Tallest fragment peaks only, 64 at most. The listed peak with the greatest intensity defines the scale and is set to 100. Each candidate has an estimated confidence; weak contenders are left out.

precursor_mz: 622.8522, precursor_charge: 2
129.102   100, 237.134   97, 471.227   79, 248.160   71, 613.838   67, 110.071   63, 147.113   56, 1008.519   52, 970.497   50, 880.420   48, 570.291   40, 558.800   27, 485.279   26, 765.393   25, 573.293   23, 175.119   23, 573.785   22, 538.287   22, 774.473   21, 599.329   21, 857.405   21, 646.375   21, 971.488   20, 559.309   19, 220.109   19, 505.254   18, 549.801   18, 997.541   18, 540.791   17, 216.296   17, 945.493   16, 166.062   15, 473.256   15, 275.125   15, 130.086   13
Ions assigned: {"y1 +K": 147.113, "y2 +T": 248.160, "y6": 646.375, "y7 +K": 774.473, "b4": 471.227, "b5 +K": 599.329, "b9": 997.541, "b10++ +T": 549.801, "y1-H2O": 129.102, "y1-NH3": 130.086, "b7-H2O": 765.393, "b10-H2O++": 540.791, "p-H2O++": 613.838}
Candidates: {"RAQDKPSTLTK": "90%"}
Formula: C52H93N17O18; Theoretical neutral mass: 1243.6884 Da; Precursor error: +1.1 ppm; Explained intensity: 44%; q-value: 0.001; Protein: TLC domain-containing protein (A0A7M7LMW6); Position in protein: 122-132; Neutral mass: 1243.690 Da; Order not shown by the fragments: R1-D4, P6-L9

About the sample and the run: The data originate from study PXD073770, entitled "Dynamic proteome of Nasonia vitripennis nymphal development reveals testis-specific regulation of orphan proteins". Derived from Nasonia vitripennis. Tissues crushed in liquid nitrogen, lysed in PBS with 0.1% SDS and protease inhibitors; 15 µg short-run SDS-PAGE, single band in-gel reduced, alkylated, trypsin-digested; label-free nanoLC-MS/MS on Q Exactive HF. Proteins were subjected to digestion with trypsin. The instrument used was Q Exactive HF.